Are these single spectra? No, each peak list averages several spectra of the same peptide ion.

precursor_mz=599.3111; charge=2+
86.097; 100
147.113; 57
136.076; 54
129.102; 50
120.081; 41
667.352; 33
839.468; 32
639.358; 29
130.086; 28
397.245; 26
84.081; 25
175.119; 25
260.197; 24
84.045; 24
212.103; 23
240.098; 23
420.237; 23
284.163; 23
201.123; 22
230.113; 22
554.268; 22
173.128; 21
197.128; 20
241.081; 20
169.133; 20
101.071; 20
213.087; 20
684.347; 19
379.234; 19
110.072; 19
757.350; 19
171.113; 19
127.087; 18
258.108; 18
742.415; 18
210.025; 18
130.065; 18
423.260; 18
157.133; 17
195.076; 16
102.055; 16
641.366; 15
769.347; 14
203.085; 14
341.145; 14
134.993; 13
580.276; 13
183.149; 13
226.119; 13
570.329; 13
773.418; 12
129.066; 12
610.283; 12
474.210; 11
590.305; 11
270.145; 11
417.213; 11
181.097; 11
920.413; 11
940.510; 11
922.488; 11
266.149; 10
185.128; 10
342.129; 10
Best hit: QETPTAFYIK (very strong)
Modified residues: none | Molecular formula: C56H84N12O17 | Calculated monoisotopic mass: 1196.6077 Da | Matched intensity: 56% | Protein: Galactarate dehydratase (L-threo-forming) (garD, P39829) | Taxon: Escherichia coli | Order taken from the database: Q1-E2
Annotation:
86.097,imm L/I
147.113,y1
136.076,imm Y
129.102,y1-H2O
120.081,imm F
839.468,y7
130.086,y1-NH3
84.081,imm K-NH3
260.197,y2
84.045,imm E-H2O
240.098,b2-H2O
420.237,y7++
230.113,a2
241.081,b2-NH3
101.071,a1
757.350,b7-H2O
258.108,b2
742.415,y6
423.260,y3
102.055,imm E
641.366,y5
341.145,b3-H2O
580.276,internal-PTAFY
570.329,y4
610.283,b6-H2O
590.305,parent-H2O++
270.145,internal-PTA
417.213,internal-PTAF
920.413,b8-H2O
940.510,y8
342.129,b3-NH3

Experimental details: organism=Escherichia coli. Peptides were fragmented with HCD.